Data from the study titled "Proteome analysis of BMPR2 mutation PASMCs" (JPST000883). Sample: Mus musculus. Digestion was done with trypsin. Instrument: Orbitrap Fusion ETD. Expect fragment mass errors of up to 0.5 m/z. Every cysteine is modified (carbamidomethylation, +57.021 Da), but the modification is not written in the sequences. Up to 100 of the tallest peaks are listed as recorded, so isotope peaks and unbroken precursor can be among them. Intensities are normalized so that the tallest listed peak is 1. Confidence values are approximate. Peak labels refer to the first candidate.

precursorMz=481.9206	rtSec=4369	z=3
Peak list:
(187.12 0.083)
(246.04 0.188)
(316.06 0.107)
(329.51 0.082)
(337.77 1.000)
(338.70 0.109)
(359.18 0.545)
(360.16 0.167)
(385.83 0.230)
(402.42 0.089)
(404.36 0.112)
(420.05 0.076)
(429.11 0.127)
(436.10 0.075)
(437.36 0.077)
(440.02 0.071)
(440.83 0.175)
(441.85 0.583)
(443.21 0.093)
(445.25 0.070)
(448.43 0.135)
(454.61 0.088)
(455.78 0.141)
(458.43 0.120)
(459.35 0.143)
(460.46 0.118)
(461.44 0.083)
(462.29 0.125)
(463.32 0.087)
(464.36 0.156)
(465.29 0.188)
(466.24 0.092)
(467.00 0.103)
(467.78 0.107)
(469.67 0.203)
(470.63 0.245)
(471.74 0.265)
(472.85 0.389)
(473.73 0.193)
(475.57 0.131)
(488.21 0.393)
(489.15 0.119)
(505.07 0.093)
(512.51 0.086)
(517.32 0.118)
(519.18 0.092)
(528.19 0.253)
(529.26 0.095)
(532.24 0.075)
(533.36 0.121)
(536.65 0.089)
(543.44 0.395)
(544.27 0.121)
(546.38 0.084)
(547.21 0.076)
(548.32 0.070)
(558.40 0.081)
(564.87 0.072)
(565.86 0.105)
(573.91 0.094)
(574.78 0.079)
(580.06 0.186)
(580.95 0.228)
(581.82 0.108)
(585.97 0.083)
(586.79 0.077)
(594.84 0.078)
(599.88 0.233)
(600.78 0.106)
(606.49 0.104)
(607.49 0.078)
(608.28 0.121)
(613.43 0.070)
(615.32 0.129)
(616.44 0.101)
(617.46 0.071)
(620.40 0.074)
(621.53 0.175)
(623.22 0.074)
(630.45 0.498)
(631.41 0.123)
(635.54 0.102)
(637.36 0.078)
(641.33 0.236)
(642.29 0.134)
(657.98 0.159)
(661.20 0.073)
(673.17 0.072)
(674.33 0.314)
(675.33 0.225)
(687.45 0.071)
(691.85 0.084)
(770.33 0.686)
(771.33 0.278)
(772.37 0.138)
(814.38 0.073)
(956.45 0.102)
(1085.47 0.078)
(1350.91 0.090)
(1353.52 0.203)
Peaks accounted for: y2 = 246.04, y5++ = 337.77, y3 = 359.18, y3 iso1 = 360.16, b7++ = 385.83, y6++ = 402.42, b8-H2O++ = 469.67, y4 = 488.21, y4 iso1 = 489.15, b5 = 528.19, b5 iso1 = 529.26, b9++ = 543.44, y9++ = 580.95, b10++ = 599.88, b6-H2O = 623.22, y10++ = 630.45, b11++ = 635.54, b6 = 641.33, y5 = 674.33, b7 = 770.33, b7 iso1 = 771.33, b8 = 956.45, b9 = 1085.47
Candidates:
1. ALVDELEWEIAR: 0.99
Elemental formula: C65H102N16O21
Calculated mass: 1442.7405 Da
Precursor error: -0.4 ppm
Intensity explained: 41%
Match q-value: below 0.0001
Source protein: Protein canopy homolog 2 (Cnpy2, Q9QXT0)
Location: 33-44
Protein's organism: Mus musculus
Measured neutral mass: 1442.740 Da